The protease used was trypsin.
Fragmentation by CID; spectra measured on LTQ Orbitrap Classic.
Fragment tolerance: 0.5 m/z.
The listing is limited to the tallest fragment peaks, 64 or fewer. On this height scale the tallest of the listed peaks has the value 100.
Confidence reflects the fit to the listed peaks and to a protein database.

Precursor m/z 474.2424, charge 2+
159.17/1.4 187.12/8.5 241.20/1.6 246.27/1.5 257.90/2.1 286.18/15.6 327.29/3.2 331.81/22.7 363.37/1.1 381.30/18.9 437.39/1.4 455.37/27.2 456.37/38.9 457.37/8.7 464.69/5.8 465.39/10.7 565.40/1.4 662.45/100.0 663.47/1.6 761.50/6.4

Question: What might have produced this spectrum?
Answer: GEVPTTTSR
Confidence in the match: 99%

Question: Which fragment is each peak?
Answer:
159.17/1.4[a(2)] 187.12/8.5[b(2)] 241.20/1.6[n/a] 246.27/1.5[n/a] 257.90/2.1[n/a] 286.18/15.6[b(3)] 327.29/3.2[n/a] 331.81/22.7[y(6)++] 363.37/1.1[y(3)] 381.30/18.9[y(7)++] 437.39/1.4[n/a] 455.37/27.2[n/a] 456.37/38.9[a(5)] 457.37/8.7[n/a] 464.69/5.8[n/a] 465.39/10.7[prec-H2O++] 565.40/1.4[n/a] 662.45/100.0[y(6)] 663.47/1.6[y(6) iso1] 761.50/6.4[y(7)]

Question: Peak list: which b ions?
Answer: b2 and b3.

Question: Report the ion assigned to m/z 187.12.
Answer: The signal at m/z 187.12 is annotated b(2): the first 2 residues (GE), charge 1+.